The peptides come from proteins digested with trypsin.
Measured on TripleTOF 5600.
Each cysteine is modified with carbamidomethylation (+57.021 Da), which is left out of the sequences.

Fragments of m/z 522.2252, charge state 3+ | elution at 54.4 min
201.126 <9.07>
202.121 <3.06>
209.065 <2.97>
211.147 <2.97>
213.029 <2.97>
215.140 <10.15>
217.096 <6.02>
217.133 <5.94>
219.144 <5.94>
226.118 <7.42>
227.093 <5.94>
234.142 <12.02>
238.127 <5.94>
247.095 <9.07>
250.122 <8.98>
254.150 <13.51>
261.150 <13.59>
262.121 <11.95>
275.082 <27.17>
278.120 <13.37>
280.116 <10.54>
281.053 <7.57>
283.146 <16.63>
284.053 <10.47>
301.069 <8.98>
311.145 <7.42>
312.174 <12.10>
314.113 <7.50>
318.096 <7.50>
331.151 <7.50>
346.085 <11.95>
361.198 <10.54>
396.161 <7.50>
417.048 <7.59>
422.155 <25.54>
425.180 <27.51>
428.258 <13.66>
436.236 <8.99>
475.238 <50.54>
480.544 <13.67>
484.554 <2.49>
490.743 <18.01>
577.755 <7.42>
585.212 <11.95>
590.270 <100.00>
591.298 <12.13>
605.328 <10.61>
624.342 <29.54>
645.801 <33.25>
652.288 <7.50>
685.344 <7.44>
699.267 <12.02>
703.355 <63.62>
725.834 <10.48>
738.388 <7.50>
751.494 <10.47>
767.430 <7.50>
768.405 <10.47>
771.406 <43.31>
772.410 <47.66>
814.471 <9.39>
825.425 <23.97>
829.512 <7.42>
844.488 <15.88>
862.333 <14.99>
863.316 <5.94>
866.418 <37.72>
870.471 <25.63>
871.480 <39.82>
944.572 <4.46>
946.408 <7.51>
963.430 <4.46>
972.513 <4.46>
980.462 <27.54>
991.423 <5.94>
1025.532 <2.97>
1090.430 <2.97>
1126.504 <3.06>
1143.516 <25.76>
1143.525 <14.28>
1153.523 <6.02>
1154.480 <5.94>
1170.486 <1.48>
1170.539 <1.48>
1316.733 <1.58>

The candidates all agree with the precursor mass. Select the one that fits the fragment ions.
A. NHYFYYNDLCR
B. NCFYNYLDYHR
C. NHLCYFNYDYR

Option B, NCFYNYLDYHR. Looking at matched b and y ions, we get 0 for A, 15 for B and 0 for C.

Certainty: firm
Fragment annotation: 312.174 -> y2+; 475.238 -> y3+; 238.127 -> y3++; 590.270 -> y4+; 703.355 -> y5+; 866.418 -> y6+; 980.462 -> y7+; 1143.525 -> y8+; 645.801 -> y9++; 275.082 -> b2+; 422.155 -> b3+; 585.212 -> b4+; 699.267 -> b5+; 862.333 -> b6+; 1090.430 -> b8+; 685.344 -> y5-H2O+; 963.430 -> y7-NH3+; 1126.504 -> y8-NH3+